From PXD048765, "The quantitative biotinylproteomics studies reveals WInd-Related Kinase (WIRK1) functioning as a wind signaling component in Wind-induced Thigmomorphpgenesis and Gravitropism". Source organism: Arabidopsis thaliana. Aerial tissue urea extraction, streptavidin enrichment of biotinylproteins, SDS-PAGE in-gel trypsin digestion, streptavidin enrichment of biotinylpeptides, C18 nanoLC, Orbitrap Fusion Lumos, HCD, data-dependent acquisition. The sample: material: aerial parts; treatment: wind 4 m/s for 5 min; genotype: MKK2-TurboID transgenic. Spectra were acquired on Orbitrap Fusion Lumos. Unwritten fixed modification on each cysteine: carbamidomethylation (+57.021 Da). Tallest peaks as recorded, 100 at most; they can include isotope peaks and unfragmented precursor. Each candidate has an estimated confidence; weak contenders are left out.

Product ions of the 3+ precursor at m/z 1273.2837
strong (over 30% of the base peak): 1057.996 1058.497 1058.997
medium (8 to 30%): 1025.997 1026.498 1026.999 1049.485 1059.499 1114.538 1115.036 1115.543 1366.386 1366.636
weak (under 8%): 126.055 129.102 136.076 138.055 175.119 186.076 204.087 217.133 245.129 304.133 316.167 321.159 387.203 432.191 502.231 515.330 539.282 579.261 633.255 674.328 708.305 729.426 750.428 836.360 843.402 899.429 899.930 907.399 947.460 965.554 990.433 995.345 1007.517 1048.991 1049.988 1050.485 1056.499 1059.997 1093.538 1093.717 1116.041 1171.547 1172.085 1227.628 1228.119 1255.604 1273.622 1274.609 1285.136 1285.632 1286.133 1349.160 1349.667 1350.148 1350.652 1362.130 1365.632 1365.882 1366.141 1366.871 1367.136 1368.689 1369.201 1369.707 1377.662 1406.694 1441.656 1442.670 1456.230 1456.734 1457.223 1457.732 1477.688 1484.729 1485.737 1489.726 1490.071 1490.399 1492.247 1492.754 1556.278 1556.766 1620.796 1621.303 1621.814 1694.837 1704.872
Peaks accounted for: y1 +R 175.119, y4 +LVQ 515.330, y6 +VD 729.426, y8 +YD 1007.517, y10 +TM[Oxidation] 1255.604, y12 +GE 1441.656, y15^2 +NNK 899.429, y18^2 +PGY 1057.996, y19^2 +I 1114.538, y21^2 +LL 1227.628, y22^2 +D 1285.136, y23^2 +Q 1349.160, y25^2 +TL 1456.230, b3 +VGM[Oxidation] 304.133, b4 +Q 432.191, b5 +F 579.261, b6 +E 708.305, b7 +Q 836.360, b8 +A 907.399, b13 1477.688, y11-H2O 1366.636, y12-CH4SO 1377.662, y18-CH4SO^2 1025.997, y18-H2O^2 1048.991, y18-NH3^2 1049.485, b8-CH4SO 843.402, b9-H2O 990.433, a2 129.102, int(PGYNNK) 674.328, imm Y 136.076, y15^2 13C 899.930, y18-CH4SO^2 13C 1026.498, y18-CH4SO^2 13C2 1026.999, y18-NH3^2 13C 1049.988, y18-NH3^2 13C2 1050.485, y18^2 13C 1058.497, y18^2 13C2 1058.997, y18^2 13C3 1059.499, y19^2 13C 1115.036, y19^2 13C2 1115.543, y19^2 13C3 1116.041, y21^2 13C 1228.119, y22^2 13C 1285.632, y22^2 13C2 1286.133, y23^2 13C 1349.667, y23^2 13C2 1350.148, y23^2 13C3 1350.652, y12 13C 1442.670, y25^2 13C 1456.734, y25^2 13C2 1457.223, y25^2 13C3 1457.732
Match: VGM[Oxidation]QFEQATLQDLLIPGYNNKGETM[Oxidation]YDVDLVQR, probability 99%
Molecular formula: C166H261N43O56S2; Calculated monoisotopic mass: 3816.8339 Da; Precursor mass error: -1.2 ppm; Backbone bonds with an ion: 19 of 32; Source protein: Root phototropism protein 3 (RPT3, Q9FMF5); Position in protein: 420-452; Protein's organism: Arabidopsis thaliana; Measured neutral mass: 3816.829 Da; Order not fixed by the main ion series: V1-M3, T9-L10, P16-Y18, N19-K21, G22-E23, T24-M25, Y26-D27, V28-D29, L30-Q32